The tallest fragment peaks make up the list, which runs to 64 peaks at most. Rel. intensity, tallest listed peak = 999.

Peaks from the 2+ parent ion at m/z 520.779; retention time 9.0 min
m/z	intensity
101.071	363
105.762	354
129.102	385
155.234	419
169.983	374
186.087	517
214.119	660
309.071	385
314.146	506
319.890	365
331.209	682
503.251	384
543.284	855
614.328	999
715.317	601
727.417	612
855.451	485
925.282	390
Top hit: GQQIAPDGVR, probability 99%
Modified residues: none; Cleavages seen: 5 of 9; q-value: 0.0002; Precursor neutral mass: 1039.543 Da
Peaks accounted for: 101.071: Imm-Q | 186.087: b2+ | 314.146: b3+ | 331.209: y3+ | 543.284: y5+ | 614.328: y6+ | 727.417: y7+ | 855.451: y8+

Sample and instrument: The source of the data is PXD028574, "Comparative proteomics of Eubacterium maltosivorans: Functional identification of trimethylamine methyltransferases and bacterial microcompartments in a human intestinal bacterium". Organism: Eubacterium maltosivorans. Conditions of this sample: material: cells; medium: basal medium with 2.5 g/L peptone and 2.5 g/L yeast extract; time: late exponential phase. Peptides were produced with trypsin as the protease. Fragmentation was carried out by HCD, with Orbitrap Exploris 480 as the instrument.